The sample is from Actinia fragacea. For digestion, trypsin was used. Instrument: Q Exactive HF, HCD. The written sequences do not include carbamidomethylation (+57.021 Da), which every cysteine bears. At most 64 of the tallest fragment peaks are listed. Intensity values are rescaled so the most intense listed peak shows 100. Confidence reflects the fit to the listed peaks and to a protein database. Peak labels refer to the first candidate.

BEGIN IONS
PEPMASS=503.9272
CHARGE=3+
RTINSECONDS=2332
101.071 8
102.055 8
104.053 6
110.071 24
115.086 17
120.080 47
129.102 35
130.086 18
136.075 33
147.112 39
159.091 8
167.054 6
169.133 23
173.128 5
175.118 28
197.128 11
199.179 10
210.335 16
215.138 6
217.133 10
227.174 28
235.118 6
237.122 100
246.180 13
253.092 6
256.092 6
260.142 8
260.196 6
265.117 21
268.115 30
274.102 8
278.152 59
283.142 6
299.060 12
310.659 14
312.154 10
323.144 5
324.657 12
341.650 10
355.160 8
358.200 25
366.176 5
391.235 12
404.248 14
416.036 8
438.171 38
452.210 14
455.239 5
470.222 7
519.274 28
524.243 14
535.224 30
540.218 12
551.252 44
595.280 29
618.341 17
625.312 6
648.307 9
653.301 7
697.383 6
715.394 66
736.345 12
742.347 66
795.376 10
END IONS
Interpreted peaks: 110.071: Imm-H, 120.080: Imm-F, 129.102: y1-H2O, 130.086: y1-NH3, 147.112: y1, 246.180: y2, 256.092: internal DGT-H2O, 260.142: y5++, 274.102: internal DGT, 312.154: internal PVD, 323.144: b3, 324.657: b6++, 358.200: y7++, 366.176: internal HDI, 404.248: y4, 438.171: b4, 470.222: internal PVDGT, 519.274: y5, 551.252: b5, 618.341: y6, 648.307: b6, 697.383: y7-H2O, 715.394: y7, 795.376: b7
Match: ANHDIPFPVDGTVK
Confidence in the match: near certain
Runners-up: -
PTMs: none
Elemental formula: C68H104N18O21
Theoretical neutral mass: 1508.7623 Da
Mass error: -1.7 ppm
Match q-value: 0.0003
From protein: Hemicentin-1-like (LOC116297261, A0A6P8I0R0)
Position in protein: 775-788
Precursor neutral mass: 1508.760 Da